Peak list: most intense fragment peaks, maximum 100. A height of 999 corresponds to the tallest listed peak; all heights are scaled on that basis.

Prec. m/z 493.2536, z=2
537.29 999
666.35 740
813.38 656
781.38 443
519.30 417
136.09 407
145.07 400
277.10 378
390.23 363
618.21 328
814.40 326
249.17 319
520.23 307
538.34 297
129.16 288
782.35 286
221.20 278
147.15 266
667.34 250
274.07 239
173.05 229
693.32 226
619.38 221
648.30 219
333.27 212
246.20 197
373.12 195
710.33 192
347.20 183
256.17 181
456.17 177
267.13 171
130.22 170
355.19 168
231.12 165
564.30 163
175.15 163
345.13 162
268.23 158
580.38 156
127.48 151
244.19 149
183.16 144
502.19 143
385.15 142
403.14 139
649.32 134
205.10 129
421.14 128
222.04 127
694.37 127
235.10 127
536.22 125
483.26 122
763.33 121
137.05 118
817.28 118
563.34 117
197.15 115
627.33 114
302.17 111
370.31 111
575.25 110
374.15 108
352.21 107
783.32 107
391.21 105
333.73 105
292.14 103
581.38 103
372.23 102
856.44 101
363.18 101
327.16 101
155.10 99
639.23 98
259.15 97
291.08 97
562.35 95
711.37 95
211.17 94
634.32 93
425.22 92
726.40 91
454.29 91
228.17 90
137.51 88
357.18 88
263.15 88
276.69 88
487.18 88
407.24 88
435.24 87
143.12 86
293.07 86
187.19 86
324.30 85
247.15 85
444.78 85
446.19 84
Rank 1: ATFEFGSVK - 99%
Monoisotopic mass: 984.4916 Da
Precursor error: +1.0 ppm
Cleavages seen: 7 of 8
Protein: Geranylgeranyl reductase (Tery_3777, Q10Y50)
Protein positions: 177-185
Taxon: Trichodesmium erythraeum
Precursor neutral mass: 984.493 Da
Order not fixed by the main ion series: A1-T2
Peaks accounted for: y5 = 537.29, y6 = 666.35, y7 = 813.38, a2 = 145.07, y4 = 390.23, y7 isotope = 814.40, y5 isotope = 538.34, y1 = 147.15, y6 isotope = 667.34, b2 = 173.05, y3 = 333.27, y2 = 246.20, b3-H2O = 302.17, y4 isotope = 391.21, a3 = 292.14, y4-H2O = 372.23, b2-H2O = 155.10, y2-H2O = 228.17

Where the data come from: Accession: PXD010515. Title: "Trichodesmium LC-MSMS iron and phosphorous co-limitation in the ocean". The biological material was derived from Trichodesmium erythraeum IMS101. Experimental condition: strain: IMS101. The proteins had been digested by trypsin. Mass spectrometer: Orbitrap Fusion. The fragment scans are low resolution (about ±0.5 m/z).